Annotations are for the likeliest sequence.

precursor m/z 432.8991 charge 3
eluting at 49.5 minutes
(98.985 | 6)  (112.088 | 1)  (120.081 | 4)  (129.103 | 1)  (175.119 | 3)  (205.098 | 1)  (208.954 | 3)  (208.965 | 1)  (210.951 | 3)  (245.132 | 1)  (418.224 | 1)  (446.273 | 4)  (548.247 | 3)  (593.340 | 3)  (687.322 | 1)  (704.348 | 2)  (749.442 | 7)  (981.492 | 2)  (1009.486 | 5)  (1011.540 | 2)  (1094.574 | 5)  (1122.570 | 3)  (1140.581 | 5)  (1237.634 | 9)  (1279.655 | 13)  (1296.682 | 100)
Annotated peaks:
1296.682,prec
749.442,y6
1009.486,b8
1094.574,a9
1140.581,y9
446.273,y4
120.081,imm(F)
548.247,b4
175.119,y1
593.340,y5
1122.570,b9
1011.540,y8
704.348,b5
981.492,a8
687.322,b5-NH3
112.088,imm(R-NH3)
Peptide: REFDRFGTIR (99%)
Formula: C57H89N19O16; Error: +1.5 ppm; Bond coverage: 7 of 9; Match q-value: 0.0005; Protein match: RNA-binding protein 15 (RBM15, Q96T37); Residues whose order the peaks leave open: F3-D4, G7-T8

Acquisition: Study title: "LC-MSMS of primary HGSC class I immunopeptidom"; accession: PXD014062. The specimen is from Homo sapiens. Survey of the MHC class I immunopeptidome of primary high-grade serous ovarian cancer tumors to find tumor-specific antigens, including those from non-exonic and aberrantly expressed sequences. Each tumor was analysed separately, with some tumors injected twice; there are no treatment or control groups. The sample: material: ovarian tumor tissue; clinical group: high-grade serous ovarian carcinoma; extract: MHC class I immunoprecipitated peptides (W6/32). Peptides analyzed as is, no protease digest. Instrument of acquisition: Q Exactive HF.